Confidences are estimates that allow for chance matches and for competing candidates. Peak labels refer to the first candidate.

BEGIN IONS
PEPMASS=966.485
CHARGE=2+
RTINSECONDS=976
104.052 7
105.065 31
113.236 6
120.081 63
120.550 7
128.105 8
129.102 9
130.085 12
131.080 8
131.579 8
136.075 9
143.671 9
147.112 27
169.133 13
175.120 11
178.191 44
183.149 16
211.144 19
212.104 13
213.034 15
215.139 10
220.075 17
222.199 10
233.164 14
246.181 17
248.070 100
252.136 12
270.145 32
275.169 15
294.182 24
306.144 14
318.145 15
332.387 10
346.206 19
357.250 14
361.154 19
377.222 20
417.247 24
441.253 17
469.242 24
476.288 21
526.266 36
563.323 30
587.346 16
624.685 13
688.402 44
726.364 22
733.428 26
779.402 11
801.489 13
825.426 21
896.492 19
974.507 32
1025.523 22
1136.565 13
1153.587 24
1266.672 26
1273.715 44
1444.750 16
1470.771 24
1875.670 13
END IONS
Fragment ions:
104.052 imm(M)
120.081 imm(F)
129.102 y1-H2O+
130.085 y1-NH3+
136.075 imm(Y)
147.112 y1+
220.075 a2+
246.181 y2+
248.070 b2+
306.144 TGF internal
318.145 SVM internal
361.154 b3+
377.222 y3+
476.288 y4+
563.323 y5+
733.428 y7+
896.492 y8+
1025.523 y9+
1136.565 y10-NH3+
1153.587 y10+
1266.672 y11+
1470.771 y13+
Potential peptides:
- SC[Carbamidomethyl]LTGFLQEYGLSVMVK [99%]
Elemental formula: C86H138N20O26S2
Calculated monoisotopic mass: 1930.9533 Da
Share of listed intensity explained: 43%
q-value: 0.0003

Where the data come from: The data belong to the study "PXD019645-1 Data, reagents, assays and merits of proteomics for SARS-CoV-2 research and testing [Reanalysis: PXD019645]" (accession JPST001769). Cell line proteomes, likely fractionated for deep coverage and in part stable isotope labelled; LC-MS/MS on Orbitrap Fusion Lumos; reprocessed with MaxQuant. The digestion used trypsin. MS used: Orbitrap Fusion Lumos.